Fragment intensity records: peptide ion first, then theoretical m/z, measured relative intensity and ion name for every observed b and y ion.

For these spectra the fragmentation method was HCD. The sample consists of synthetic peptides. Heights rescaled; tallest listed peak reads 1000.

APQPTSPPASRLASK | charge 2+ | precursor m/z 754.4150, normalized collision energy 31
147.113|26 [y1]
169.097|104 [b2]
234.145|58 [y2]
297.156|169 [b3]
305.182|10 [y3]
394.208|31 [b4]
418.266|6 [y4]
463.775|126 [y9(2+)]
495.256|31 [b5]
507.291|65 [y10(2+)]
557.814|18 [y11(2+)]
582.288|92 [b6]
606.341|595 [y12(2+)]
637.846|27 [b13(2+)]
670.370|106 [y13(2+)]
679.341|6 [b7]
681.362|32 [b14(2+)]
718.896|223 [y14(2+)]
829.489|92 [y8]
926.542|597 [y9]
1013.574|157 [y10]
1114.621|105 [y11]
1203.648|7 [b12]
1211.674|1000 [y12]
1274.685|21 [b13]
1339.733|112 [y13]
1361.717|6 [b14]

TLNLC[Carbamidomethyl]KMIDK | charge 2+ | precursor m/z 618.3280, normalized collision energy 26
147.113|292 [y1]
215.139|385 [b2]
262.140|326 [y2]
329.182|243 [b3]
375.224|101 [y3]
442.266|74 [b4]
506.264|130 [y4]
511.262|1000 [y8(2+)]
567.804|242 [y9(2+)]
602.297|23 [b5]
634.359|105 [y5]
794.390|490 [y6]
861.432|125 [b7]
907.474|301 [y7]
974.516|229 [b8]
1021.517|833 [y8]
1089.543|251 [b9]

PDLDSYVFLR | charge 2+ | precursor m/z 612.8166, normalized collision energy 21
175.119|143 [y1]
213.087|861 [b2]
326.171|385 [b3]
435.271|335 [y3]
441.198|572 [b4]
534.340|272 [y4]
697.403|155 [y5]
784.435|617 [y6]
790.362|90 [b7]
899.462|683 [y7]
1012.546|1000 [y8]
1127.573|446 [y9]

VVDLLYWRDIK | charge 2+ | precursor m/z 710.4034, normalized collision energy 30
147.113|289 [y1]
199.144|346 [b2]
260.197|666 [y2]
314.171|793 [b3]
375.224|37 [y3]
427.255|309 [b4]
440.737|20 [y6(2+)]
497.279|37 [y7(2+)]
531.325|117 [y4]
540.339|102 [b5]
553.821|233 [y8(2+)]
580.809|26 [b9(2+)]
611.335|284 [y9(2+)]
660.869|215 [y10(2+)]
703.403|44 [b6]
717.404|408 [y5]
880.468|1000 [y6]
993.552|572 [y7]
1045.583|22 [b8]
1106.636|208 [y8]
1160.610|690 [b9]
1221.663|666 [y9]
1273.694|125 [b10]
1320.731|43 [y10]

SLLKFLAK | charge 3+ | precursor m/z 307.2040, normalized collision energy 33
147.113|646 [y1]
201.123|206 [b2]
218.150|1000 [y2]
295.189|47 [b5(2+)]
303.702|61 [y5(2+)]
331.234|436 [y3]
478.302|650 [y4]
589.371|55 [b5]
606.397|310 [y5]
719.481|35 [y6]

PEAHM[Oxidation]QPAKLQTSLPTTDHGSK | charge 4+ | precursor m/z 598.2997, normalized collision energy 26
147.113|25 [y1]
214.616|13 [y4(2+)]
227.103|41 [b2]
234.145|16 [y2]
291.166|18 [y3]
298.140|12 [b3]
322.654|14 [y6(2+)]
355.650|47 [b6(2+)]
416.545|12 [b11(3+)]
421.704|1000 [y8(2+)]
428.225|74 [y4]
435.199|25 [b4]
439.695|14 [b8(2+)]
450.227|23 [b12(3+)]
478.246|54 [y9(2+)]
479.238|217 [b13(3+)]
516.933|71 [b14(3+)]
543.252|31 [y5]
549.284|19 [b15(3+)]
582.234|18 [b5]
582.966|12 [b16(3+)]
624.314|18 [b11(2+)]
636.315|15 [y12(2+)]
644.300|113 [y6]
674.838|47 [b12(2+)]
692.857|21 [y13(2+)]
698.353|14 [y19(3+)]
710.293|61 [b6]
718.354|344 [b13(2+)]
722.032|49 [y20(3+)]
745.348|131 [y7]
748.695|22 [b21(3+)]
765.046|14 [y21(3+)]
774.896|392 [b14(2+)]
840.949|31 [y16(2+)]
842.400|887 [y8]
878.383|35 [b8]
955.484|38 [y9]
981.983|13 [b18(2+)]
1042.516|17 [y10]

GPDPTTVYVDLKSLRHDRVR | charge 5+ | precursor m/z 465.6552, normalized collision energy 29
155.081|50 [b2]
175.119|105 [y1]
215.648|30 [y3(2+)]
270.108|125 [b3]
274.187|11 [y2]
389.567|23 [y9(3+)]
427.262|281 [y10(3+)]
430.288|59 [y3]
465.604|688 [y11(3+)]
468.209|33 [b5]
476.283|22 [y7(2+)]
498.627|612 [y12(3+)]
519.799|382 [y8(2+)]
545.315|17 [y4]
552.981|1000 [y13(3+)]
569.257|154 [b6]
583.847|76 [y9(2+)]
586.004|133 [y14(3+)]
619.687|96 [y15(3+)]
640.389|63 [y10(2+)]
653.369|69 [y16(3+)]
668.325|61 [b7]
697.902|186 [y11(2+)]
747.437|68 [y12(2+)]
828.968|46 [y13(2+)]
878.502|13 [y14(2+)]

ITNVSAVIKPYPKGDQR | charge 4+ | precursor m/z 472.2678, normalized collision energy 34
175.119|164 [y1]
215.139|148 [b2]
303.178|635 [y2]
350.690|75 [y6(2+)]
434.251|46 [y11(3+)]
457.930|24 [y12(3+)]
475.226|102 [y4]
480.749|243 [y8(2+)]
486.940|66 [y13(3+)]
519.963|31 [y14(3+)]
544.796|252 [y9(2+)]
571.317|19 [b16(3+)]
586.320|50 [b6]
591.660|32 [y16(3+)]
601.338|168 [y10(2+)]
603.321|115 [y5]
650.872|183 [y11(2+)]
686.391|292 [y12(2+)]
700.374|296 [y6]
729.907|701 [y13(2+)]
779.441|171 [y14(2+)]
836.462|27 [y15(2+)]
863.437|62 [y7]
960.490|1000 [y8]
1088.585|141 [y9]
1201.669|64 [y10]

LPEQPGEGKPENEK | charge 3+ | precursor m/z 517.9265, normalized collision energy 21
147.113|77 [y1]
211.144|135 [b2]
308.650|67 [y5(2+)]
340.187|27 [b3]
401.209|200 [y7(2+)]
468.245|118 [b4]
542.767|364 [y10(2+)]
606.796|86 [y11(2+)]
616.294|298 [y5]
671.318|554 [y12(2+)]
703.333|40 [b13(2+)]
719.844|1000 [y13(2+)]
751.362|153 [b7]
808.384|41 [b8]
1084.527|26 [y10]

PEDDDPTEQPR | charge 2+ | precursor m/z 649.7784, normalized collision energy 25
175.119|186 [y1]
227.103|348 [b2]
272.172|380 [y2]
400.230|356 [y3]
457.157|292 [b4]
572.183|701 [b5]
727.373|1000 [y6]
842.400|377 [y7]
1072.454|720 [y9]
1201.497|268 [y10]

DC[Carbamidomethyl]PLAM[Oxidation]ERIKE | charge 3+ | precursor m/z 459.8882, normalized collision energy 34
148.060|416 [y1]
273.174|5 [y4(2+)]
276.065|444 [b2]
276.155|266 [y2]
337.695|11 [y5(2+)]
373.118|7 [b3]
389.239|25 [y3]
411.213|43 [y6(2+)]
446.731|199 [y7(2+)]
503.273|211 [y8(2+)]
545.341|50 [y4]
551.800|1000 [y9(2+)]
631.815|30 [y10(2+)]
674.383|88 [y5]
821.419|70 [y6]
892.456|273 [y7]
1005.540|96 [y8]

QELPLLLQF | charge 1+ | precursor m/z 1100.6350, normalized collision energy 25
166.086|113 [y1]
371.193|352 [b3]
581.329|336 [b5]
694.413|662 [b6]
730.450|1000 [y6]
807.497|551 [b7]
843.534|155 [y7]

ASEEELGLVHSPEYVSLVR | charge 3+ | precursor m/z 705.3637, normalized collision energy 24
159.076|219 [b2]
175.119|133 [y1]
288.119|92 [b3]
474.303|139 [y4]
481.769|87 [y8(2+)]
525.285|112 [y9(2+)]
546.204|158 [b5]
593.814|309 [y10(2+)]
643.349|317 [y11(2+)]
728.401|1000 [y13(2+)]
784.943|682 [y14(2+)]
849.465|421 [y15(2+)]
913.986|633 [y16(2+)]
962.531|312 [y8]
978.507|437 [y17(2+)]
1022.023|103 [y18(2+)]
1049.563|184 [y9]

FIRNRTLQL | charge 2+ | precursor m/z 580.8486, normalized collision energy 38
132.102|340 [y1]
260.160|320 [y2]
261.160|372 [b2]
344.206|545 [b5(2+)]
372.722|255 [y6(2+)]
394.730|439 [b6(2+)]
417.261|356 [b3]
450.772|408 [y7(2+)]
451.272|624 [b7(2+)]
515.301|542 [b8(2+)]
531.304|134 [b4]
630.393|241 [y5]
687.405|71 [b5]
744.436|1000 [y6]
901.537|160 [b7]